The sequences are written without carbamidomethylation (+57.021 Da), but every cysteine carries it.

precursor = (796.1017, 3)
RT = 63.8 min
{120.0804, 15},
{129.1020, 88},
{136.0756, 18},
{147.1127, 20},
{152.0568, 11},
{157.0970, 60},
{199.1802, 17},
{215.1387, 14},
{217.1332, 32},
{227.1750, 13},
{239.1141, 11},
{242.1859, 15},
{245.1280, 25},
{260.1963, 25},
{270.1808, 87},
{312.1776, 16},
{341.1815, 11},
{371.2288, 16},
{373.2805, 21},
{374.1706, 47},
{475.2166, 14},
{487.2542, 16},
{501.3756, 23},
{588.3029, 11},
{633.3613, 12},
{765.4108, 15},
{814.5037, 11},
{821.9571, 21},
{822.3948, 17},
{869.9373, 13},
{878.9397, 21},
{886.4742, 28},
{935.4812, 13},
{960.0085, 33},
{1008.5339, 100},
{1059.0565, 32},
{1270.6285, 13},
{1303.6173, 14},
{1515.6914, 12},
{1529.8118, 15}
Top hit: [+43.0058]-LITPFELTVEDRDTPDKLLK (0.99)
Modified residues: carbamylation on the N-terminus
Monoisotopic mass: 2385.2791 Da
Mass error: +1.7 ppm
Intensity explained: 83%
Ion assignments:
imm F 120.0804
a1 129.1020
y1 147.1127
b1 157.0970
int LL-CO 199.1802
int IT 215.1387
int PF-CO 217.1332
int LL 227.1750
a2 242.1859
int PF 245.1280
y2 260.1963
b2 270.1808
int PDK 341.1815
b3 371.2288
y3 373.2805
int PFE 374.1706
int TPFE 475.2166
int PFEL 487.2542
y4 501.3756
int PFELT 588.3029
y13^2+ 765.4108
y7 814.5037
y14^2+ 821.9571
y15^2+ 886.4742
y16^2+ 960.0085
y17^2+ 1008.5339
y18^2+ 1059.0565
y13 1529.8118

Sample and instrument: The sample is from Homo sapiens. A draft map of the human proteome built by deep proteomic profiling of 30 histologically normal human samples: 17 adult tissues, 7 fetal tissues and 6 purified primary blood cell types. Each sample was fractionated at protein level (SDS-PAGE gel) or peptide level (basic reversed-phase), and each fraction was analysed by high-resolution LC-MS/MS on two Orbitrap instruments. Conditions of this sample: clinical group: histologically normal; time: fetal; material: testis; extract: basic reversed-phase peptide fractionation; method: basic reversed-phase fractionation, LTQ Orbitrap Elite; fraction: 23. enzyme=trypsin. Fragmented using HCD.